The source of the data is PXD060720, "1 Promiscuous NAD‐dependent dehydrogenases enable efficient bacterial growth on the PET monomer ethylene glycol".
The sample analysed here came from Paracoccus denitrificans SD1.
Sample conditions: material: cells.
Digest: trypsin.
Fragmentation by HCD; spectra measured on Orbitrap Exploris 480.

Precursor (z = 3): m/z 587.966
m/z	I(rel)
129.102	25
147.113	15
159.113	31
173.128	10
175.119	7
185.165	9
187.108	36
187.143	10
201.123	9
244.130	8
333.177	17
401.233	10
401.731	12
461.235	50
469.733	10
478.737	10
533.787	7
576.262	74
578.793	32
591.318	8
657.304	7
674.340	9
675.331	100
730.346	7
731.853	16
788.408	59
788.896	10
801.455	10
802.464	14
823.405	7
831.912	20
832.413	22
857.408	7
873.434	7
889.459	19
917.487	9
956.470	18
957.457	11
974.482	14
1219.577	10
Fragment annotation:
y1-H2O 129.102
y1 147.113
a2 159.113
internal-SI-CO 173.128
b2 187.108
internal-SI 201.123
internal-N[+0.9840]K 244.130
y3 333.177
y5 461.235
b9-H2O++ 478.737
y6 576.262
y13++ 674.340
y7 675.331
y14++ 731.853
y8 788.408
y16-NH3++ 823.405
y16++ 831.912
y16++ 13C 832.413
b8 873.434
y9 889.459
b9-H2O 956.470
b9-NH3 957.457
b9 974.482
y12 1219.577
Call: VSIN[+0.9840]KDNTTIVDGAGEK
Assignment confidence: secure
Alternatives: none
Elemental formula: C73H124N20O30; Explained intensity: 78%; Bond coverage: 12 of 16; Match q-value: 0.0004; Order not fixed by the main ion series: D6-T8, G13-A14, G15-E16